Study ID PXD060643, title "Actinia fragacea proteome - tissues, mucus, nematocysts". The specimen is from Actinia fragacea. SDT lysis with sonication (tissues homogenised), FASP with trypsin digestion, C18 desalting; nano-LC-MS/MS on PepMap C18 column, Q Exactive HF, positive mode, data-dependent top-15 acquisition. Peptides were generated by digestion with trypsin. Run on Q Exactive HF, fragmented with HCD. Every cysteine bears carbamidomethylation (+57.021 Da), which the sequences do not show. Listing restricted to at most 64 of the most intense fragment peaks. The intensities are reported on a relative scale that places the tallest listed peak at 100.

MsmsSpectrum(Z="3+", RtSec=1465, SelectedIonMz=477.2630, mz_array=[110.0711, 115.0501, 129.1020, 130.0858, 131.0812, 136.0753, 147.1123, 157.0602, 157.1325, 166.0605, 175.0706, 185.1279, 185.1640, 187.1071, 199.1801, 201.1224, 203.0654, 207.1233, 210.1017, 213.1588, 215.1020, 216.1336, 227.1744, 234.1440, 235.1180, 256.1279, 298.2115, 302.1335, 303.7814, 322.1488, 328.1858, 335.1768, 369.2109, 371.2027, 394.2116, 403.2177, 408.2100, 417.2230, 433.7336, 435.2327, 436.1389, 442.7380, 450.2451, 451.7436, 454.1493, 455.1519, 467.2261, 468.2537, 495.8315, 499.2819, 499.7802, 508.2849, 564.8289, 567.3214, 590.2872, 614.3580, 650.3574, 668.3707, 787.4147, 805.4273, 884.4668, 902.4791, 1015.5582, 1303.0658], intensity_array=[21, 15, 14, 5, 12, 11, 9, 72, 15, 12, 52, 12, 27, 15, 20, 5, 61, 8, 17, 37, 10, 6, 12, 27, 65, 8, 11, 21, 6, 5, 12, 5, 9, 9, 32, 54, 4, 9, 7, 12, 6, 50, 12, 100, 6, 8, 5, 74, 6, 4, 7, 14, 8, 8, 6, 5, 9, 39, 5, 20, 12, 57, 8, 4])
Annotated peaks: [(147.11, "y1"), (234.14, "y2"), (371.20, "y3"), (468.25, "y4"), (567.32, "y5"), (668.37, "y6"), (805.43, "y7"), (403.22, "y7^2+"), (902.48, "y8"), (451.74, "y8^2+"), (1015.56, "y9"), (508.28, "y9^2+"), (564.83, "y10^2+"), (614.36, "y11^2+"), (203.07, "b2"), (302.13, "b3"), (129.10, "y1-H2O"), (130.09, "y1-NH3"), (216.13, "y2-H2O"), (450.25, "y4-H2O"), (650.36, "y6-H2O"), (787.41, "y7-H2O"), (394.21, "y7-H2O^2+"), (884.47, "y8-H2O"), (442.74, "y8-H2O^2+"), (499.28, "y9-H2O^2+"), (175.07, "a2"), (185.16, "int VI-CO"), (187.11, "int DV-CO"), (199.18, "int IL-CO"), (201.12, "int TV"), (207.12, "int PH-CO"), (213.16, "int VI"), (215.10, "int DV"), (227.17, "int IL"), (235.12, "int PH"), (322.15, "int PHS"), (328.19, "int DVI"), (435.23, "int PHTV"), (110.07, "imm H")]
Top candidate: SDVILPHTVPHSK
Confidence in the match: firm
Mods: none
Elemental formula: C64H104N18O19
Monoisotopic mass: 1428.7725 Da
Precursor mass error: -3.7 ppm
Share of listed intensity explained: 78%
Bonds covered: 11 of 12
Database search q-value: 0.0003
Peptide ends: one end was not made by the enzyme
Residues whose order the peaks leave open: S1-D2